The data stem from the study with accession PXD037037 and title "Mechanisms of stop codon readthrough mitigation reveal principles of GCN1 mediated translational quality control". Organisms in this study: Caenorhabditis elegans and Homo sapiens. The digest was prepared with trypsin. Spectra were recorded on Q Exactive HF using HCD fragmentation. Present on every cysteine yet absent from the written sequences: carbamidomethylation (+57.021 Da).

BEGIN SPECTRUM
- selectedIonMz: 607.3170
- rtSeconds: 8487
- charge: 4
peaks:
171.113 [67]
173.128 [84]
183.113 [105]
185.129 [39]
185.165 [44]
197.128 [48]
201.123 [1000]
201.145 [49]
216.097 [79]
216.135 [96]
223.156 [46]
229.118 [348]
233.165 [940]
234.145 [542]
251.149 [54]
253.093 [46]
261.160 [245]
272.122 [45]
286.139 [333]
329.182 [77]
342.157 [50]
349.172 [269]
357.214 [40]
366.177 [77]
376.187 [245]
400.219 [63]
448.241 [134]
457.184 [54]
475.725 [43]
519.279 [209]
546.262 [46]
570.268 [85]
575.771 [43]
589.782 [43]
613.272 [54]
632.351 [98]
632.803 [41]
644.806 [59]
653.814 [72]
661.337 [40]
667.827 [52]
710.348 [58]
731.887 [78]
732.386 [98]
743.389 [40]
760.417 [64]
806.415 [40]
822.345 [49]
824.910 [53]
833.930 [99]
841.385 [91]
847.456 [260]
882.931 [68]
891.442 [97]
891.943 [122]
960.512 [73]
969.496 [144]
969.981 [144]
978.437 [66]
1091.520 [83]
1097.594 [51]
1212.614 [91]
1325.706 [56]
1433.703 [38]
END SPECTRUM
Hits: {"FLDLGVDGFHIDHISQLAVDSK": 0.99}
Modified residues: none
Formula: C110H168N28O34
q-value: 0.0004
Protein match: alpha-glucosidase (atgp-1, Q9XVU3)
Residues: 269-290
Protein's organism: Caenorhabditis elegans
Fragment annotation:
int(LG): 171.113
int(IS-CO): 173.128
int(IS-H2O): 183.113
int(LA): 185.129
int(IS): 201.123
int(SQ): 216.097
y(2)-H2O: 216.135
int(HI-CO): 223.156
int(LD): 229.118
a(2): 233.165
y(2): 234.145
int(HI): 251.149
int(DH): 253.093
b(2): 261.160
int(GVD): 272.122
int(DLG): 286.139
int(ISQ): 329.182
int(GFH): 342.157
y(3): 349.172
int(HID): 366.177
b(3): 376.187
int(SQLA): 400.219
y(4): 448.241
int(DGFH): 457.184
y(5): 519.279
y(13)^2: 731.887
y(13)^2 iso1: 732.386
y(7)-NH3: 743.389
y(7): 760.417
b(15)-H2O^2: 824.910
y(8): 847.456
y(16)-NH3^2: 882.931
y(16)^2: 891.442
y(16)^2 iso1: 891.943
y(18)^2: 969.496
y(10): 1097.594
y(11): 1212.614
y(12): 1325.706